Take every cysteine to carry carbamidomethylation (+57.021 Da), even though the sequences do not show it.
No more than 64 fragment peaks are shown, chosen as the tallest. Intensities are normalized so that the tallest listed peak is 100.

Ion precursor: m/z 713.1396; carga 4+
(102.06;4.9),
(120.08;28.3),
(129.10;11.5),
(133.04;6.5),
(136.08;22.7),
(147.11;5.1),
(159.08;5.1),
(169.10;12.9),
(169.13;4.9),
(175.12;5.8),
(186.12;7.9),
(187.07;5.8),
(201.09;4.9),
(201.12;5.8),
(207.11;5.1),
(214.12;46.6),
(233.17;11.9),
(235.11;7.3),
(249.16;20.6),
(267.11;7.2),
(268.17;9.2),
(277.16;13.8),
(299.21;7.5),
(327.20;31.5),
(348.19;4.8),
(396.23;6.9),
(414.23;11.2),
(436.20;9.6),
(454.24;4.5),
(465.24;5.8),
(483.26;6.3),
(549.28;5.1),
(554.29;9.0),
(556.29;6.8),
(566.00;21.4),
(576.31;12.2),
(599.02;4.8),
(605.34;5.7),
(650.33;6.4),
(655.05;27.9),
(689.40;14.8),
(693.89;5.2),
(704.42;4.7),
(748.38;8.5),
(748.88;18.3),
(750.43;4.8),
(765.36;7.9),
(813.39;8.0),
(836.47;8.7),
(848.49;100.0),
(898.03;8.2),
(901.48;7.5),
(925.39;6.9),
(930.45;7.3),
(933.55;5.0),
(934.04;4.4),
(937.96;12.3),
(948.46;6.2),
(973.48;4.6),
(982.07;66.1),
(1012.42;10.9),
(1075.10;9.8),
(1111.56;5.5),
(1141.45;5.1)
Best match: [Carbamyl]-GLLSSAEGEPAVPVLSNHRPPQPLKGR [35%]
Precursor neutral mass: 2848.529 Da
Annotation: 175.12 (y1 +R), 693.89 (y12^2), 750.43 (y13^2 +L), 848.49 (y15^2 +PV), 566.00 (y15^3), 898.03 (y16^2 +V), 599.02 (y16^3), 933.55 (y17^2 +A), 982.07 (y18^2 +P), 655.05 (y18^3), 1075.10 (y20^2 +GE), 214.12 (b2 +[Carbamyl]-GL), 327.20 (b3 +L), 414.23 (b4 +S), 396.23 (b4-H2O), 483.26 (b5-H2O), 554.29 (b6-H2O), 186.12 (a2), 299.21 (a3), 159.08 (int(SA)), 169.10 (int(PA)), 187.07 (int(EG)), 201.09 (int(AE)), 201.12 (int(LS)), 268.17 (int(PAV)), 102.06 (imm. E)

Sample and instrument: The sample comes from Mus musculus. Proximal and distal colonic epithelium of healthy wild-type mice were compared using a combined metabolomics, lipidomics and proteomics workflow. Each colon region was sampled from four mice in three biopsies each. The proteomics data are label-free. Protease: trypsin. MS instrument: Q Exactive HF-X | fragmentation: HCD.